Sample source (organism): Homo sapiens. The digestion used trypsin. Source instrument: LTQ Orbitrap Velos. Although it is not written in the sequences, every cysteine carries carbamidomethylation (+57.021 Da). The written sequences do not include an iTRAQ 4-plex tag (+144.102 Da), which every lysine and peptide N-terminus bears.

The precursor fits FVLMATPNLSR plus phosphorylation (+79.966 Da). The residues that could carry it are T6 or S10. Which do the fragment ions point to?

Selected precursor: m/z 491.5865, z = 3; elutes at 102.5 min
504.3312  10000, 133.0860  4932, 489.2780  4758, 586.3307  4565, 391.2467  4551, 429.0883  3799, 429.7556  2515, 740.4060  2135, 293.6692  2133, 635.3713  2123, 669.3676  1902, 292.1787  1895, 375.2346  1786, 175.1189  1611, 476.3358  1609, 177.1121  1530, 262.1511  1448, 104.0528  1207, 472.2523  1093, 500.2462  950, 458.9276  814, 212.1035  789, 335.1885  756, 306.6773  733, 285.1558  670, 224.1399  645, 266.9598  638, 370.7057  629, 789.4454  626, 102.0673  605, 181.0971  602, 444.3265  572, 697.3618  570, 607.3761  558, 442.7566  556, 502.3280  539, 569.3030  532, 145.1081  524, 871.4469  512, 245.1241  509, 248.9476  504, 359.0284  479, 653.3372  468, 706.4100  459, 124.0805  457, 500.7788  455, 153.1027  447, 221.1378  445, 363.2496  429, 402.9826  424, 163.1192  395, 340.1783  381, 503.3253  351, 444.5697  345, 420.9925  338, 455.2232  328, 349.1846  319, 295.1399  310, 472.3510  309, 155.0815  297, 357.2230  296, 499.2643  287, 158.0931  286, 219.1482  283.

T6 carries the modification: FVLMAT[+79.9663]PNLSR. T6, not S10, is consistent with y5++ at 293.6692, y4 at 489.2780 and y5 at 586.3307.

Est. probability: 99%
Fragment assignments:
m/z 175.1189: y1 +R
m/z 262.1511: y2 +S
m/z 375.2346: y3 +L
m/z 489.2780: y4 +N
m/z 586.3307: y5 +P
m/z 293.6692: y5++
m/z 292.1787: b1 +F
m/z 391.2467: b2 +V
m/z 504.3312: b3 +L
m/z 635.3713: b4 +M
m/z 706.4100: b5 +A
m/z 158.0931: y1-NH3
m/z 245.1241: y2-NH3
m/z 357.2230: y3-H2O
m/z 472.2523: y4-NH3
m/z 569.3030: y5-NH3
m/z 285.1558: y5-NH3++
m/z 669.3676: y6-H3PO4
m/z 335.1885: y6-H3PO4++
m/z 740.4060: y7-H3PO4
m/z 370.7057: y7-H3PO4++
m/z 871.4469: y8-H3PO4
m/z 789.4454: b6-H3PO4
m/z 363.2496: a2
m/z 476.3358: a3
m/z 607.3761: a4
m/z 458.9276: prec-H3PO4+++
m/z 212.1035: int(PN)
m/z 104.0528: immonium M
m/z 145.1081: whole tag